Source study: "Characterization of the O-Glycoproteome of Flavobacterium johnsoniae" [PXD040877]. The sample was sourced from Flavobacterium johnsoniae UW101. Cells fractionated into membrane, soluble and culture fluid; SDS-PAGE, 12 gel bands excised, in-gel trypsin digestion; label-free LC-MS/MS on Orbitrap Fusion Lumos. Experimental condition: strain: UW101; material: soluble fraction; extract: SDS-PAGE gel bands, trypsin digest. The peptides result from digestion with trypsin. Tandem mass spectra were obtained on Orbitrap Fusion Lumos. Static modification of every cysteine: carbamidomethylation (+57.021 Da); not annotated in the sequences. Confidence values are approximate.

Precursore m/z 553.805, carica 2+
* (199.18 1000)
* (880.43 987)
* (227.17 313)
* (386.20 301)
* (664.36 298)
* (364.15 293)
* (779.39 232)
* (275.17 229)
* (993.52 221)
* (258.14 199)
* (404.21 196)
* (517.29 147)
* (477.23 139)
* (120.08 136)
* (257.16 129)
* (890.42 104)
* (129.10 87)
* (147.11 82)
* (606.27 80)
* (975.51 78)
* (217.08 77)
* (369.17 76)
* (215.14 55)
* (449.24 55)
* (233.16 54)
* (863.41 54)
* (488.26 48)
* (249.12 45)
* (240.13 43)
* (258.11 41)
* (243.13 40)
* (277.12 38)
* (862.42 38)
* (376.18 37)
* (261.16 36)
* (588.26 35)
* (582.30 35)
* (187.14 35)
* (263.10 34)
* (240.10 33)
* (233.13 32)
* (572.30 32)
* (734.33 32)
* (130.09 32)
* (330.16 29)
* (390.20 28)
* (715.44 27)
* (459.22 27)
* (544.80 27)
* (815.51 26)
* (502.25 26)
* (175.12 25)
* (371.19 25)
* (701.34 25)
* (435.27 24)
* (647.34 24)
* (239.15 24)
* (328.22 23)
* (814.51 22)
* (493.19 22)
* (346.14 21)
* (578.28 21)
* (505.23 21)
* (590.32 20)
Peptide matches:
* ILTDFIEQK (99%)
PTMs: none
Elemental formula: C51H83N11O16
Bonds covered: 8 of 8
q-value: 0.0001
From protein: GCN5-related N-acetyltransferase (Fjoh_1061, A5FL20)
Protein's organism: Flavobacterium johnsoniae
Measured neutral mass: 1105.595 Da
Fragment ions:
120.08  imm(F)
129.10  y1-H2O
130.09  y1-NH3
147.11  y1
187.14  int LT-CO
199.18  a2
215.14  int LT
217.08  int TD
227.17  b2
233.16  int FI-CO
240.10  int EQ-H2O
243.13  int IE
257.16  y2-H2O
258.11  int EQ
258.14  y2-NH3
261.16  int FI
263.10  int DF
275.17  y2
328.22  b3
330.16  int LTD
346.14  int TDF-H2O
364.15  int TDF
371.19  int IEQ
376.18  int DFI
386.20  y3-H2O
390.20  y6 2+
404.21  y3
477.23  int LTDF
488.26  y8-H2O 2+
505.23  int DFIE
517.29  y4
544.80  precursor-H2O 2+
572.30  b5-H2O
590.32  b5
647.34  y5-NH3
664.36  y5
779.39  y6
862.42  y7-H2O
863.41  y7-NH3
880.43  y7
975.51  y8-H2O
993.52  y8